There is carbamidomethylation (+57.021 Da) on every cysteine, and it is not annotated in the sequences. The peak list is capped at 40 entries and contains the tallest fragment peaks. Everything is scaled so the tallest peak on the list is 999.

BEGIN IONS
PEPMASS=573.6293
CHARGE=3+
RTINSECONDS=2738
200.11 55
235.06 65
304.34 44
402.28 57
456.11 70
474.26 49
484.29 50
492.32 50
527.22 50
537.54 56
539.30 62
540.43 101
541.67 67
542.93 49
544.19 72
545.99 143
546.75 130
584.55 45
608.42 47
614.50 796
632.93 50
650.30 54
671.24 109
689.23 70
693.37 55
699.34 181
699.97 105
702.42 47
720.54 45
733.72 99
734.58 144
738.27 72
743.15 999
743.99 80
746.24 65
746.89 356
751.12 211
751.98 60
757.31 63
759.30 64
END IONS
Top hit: SM[+15.9949]SGIPNLQETLKER (strong, 90%)
Mods: oxidation on M2 | Explained intensity: 45% | Bonds covered: 3 of 14 | Stretches of unproven order: S1-M2, S3-G4, P6-R15
Fragment matches: y_13 2+ 743.15, y_10 2+ 614.50, y_12 2+ or b_13-H2O 2+ 699.34, y_11 2+ 671.24, b_2 235.06, b_5 492.32, b_5-H2O 474.26

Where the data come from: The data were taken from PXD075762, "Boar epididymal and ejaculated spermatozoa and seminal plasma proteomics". The material is from Sus scrofa domesticus. Experimental condition: strain: Pietrain; material: ejaculated spermatozoa; health: mature fertile; fraction: gel band 3; extract: SDS extraction, SDS-PAGE in-gel tryptic digest. Peptides were generated by digestion with trypsin. Mass spectrometer LTQ Orbitrap Velos, fragmentation CID. Fragment masses are of low resolution, good to about 0.5 m/z.